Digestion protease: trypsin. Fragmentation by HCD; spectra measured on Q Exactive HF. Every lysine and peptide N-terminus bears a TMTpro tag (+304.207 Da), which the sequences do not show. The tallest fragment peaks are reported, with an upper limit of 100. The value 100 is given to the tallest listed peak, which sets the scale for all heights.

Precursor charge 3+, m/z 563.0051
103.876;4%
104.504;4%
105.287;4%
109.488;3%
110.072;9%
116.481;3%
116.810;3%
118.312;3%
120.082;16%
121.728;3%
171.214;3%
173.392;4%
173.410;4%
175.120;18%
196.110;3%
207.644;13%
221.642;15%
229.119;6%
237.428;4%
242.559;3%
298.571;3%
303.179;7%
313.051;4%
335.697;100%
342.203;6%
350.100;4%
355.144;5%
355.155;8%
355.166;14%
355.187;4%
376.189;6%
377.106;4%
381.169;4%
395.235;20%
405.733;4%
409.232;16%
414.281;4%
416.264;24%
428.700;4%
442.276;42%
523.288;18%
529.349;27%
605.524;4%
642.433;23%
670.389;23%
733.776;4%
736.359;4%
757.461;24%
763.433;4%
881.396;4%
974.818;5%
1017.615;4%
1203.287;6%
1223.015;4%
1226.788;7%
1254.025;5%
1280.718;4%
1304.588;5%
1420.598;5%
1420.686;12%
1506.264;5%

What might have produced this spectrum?
HLDFLDILLGAR - 99%

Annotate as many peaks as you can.
y1 (175.12), y3 (303.18), y4 (416.26), y5 (529.35), y6 (642.43), y7 (757.46), y9 (1017.62), b1 (442.28), b1++ (221.64), b3 (670.39), b3++ (335.70), b4++ (409.23), b6++ (523.29), a1 (414.28), int LD (229.12), int LDI (342.20), int LDF (376.19), imm(H) (110.07), imm(F) (120.08)